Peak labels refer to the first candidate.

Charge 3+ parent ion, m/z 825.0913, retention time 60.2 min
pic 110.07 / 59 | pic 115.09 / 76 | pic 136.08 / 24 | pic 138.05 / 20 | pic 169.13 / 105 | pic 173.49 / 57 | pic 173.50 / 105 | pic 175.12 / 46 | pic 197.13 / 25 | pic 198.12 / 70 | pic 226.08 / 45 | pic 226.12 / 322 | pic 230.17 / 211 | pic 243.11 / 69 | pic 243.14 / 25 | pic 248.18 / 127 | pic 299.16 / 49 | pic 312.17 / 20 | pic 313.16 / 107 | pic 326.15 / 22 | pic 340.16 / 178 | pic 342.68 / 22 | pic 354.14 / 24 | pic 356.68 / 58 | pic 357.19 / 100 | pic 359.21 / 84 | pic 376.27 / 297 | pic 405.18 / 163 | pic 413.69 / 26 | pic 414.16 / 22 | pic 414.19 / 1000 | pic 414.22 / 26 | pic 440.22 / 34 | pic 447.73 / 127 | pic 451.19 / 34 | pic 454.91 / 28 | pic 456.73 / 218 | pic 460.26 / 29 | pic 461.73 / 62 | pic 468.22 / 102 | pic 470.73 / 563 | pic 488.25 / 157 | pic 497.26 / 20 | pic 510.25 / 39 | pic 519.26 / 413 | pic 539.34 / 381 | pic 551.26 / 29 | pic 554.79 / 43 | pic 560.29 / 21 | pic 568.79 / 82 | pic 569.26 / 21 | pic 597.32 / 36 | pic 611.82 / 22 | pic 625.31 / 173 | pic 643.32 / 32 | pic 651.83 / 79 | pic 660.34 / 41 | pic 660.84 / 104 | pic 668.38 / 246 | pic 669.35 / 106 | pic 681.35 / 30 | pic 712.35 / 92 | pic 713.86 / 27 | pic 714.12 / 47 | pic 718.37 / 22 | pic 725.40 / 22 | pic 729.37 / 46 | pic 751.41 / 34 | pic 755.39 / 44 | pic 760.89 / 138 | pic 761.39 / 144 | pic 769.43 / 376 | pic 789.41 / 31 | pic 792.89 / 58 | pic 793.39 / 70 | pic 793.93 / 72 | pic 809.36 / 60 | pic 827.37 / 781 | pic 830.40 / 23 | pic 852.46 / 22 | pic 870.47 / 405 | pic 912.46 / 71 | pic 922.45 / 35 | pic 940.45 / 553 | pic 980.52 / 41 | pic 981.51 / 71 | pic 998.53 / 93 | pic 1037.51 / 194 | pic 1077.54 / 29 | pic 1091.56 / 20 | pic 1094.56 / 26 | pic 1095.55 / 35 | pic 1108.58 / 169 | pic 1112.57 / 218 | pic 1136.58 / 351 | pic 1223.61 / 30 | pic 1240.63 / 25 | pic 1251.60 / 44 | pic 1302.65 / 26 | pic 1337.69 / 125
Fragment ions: 110.07 -> imm. H, 136.08 -> imm. Y, 169.13 -> PV-CO internal, 197.13 -> PV internal, 198.12 -> PQ-CO internal, 226.12 -> PQ internal, 230.17 -> whole tag, 243.11 -> QN internal, 313.16 -> b3++, 340.16 -> PQN internal, 354.14 -> EHS internal, 356.68 -> b4++, 359.21 -> b1, 376.27 -> y1, 405.18 -> b5-H2O++, 414.19 -> b5++, 460.26 -> a2, 461.73 -> b6-H2O++, 468.22 -> PQNQ internal, 470.73 -> b6++, 488.25 -> b2, 510.25 -> b7-H2O++, 519.26 -> b7++, 539.34 -> y2, 568.79 -> b8++, 569.26 -> PQNQT internal, 597.32 -> a3, 611.82 -> y8-H2O++, 625.31 -> b3, 660.34 -> y9-H2O++, 660.84 -> y9-NH3++, 668.38 -> y3, 669.35 -> y9++, 681.35 -> b10++, 712.35 -> b4, 751.41 -> y4-H2O, 769.43 -> y4, 793.39 -> b12-H2O++, 809.36 -> b5-H2O, 827.37 -> b5, 852.46 -> y5-H2O, 870.47 -> y5, 912.46 -> a6, 922.45 -> b6-H2O, 940.45 -> b6, 980.52 -> y6-H2O, 981.51 -> y6-NH3, 998.53 -> y6, 1037.51 -> b7, 1094.56 -> y7-H2O, 1095.55 -> y7-NH3, 1108.58 -> a8, 1112.57 -> y7, 1136.58 -> b8, 1223.61 -> y8-NH3, 1240.63 -> y8, 1337.69 -> y9
Match: (tmt)-EEHSDLPVPQNQTTEYK(tmt), probability 99%
Mods: a TMT 6/10/11-plex tag on the N-terminus and a TMT 6/10/11-plex tag on K17
Monoisotopic mass: 2472.2538 Da
Matched intensity: 81%
Backbone bonds with an ion: 16 of 16
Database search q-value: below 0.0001

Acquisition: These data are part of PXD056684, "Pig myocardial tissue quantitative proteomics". The sample derives from Sus scrofa domesticus. Sample conditions: strain: Large White; material: myocardial tissue. Peptides were generated by digestion with trypsin. The peptide ions were fragmented by HCD; the mass spectrometer was Orbitrap Fusion.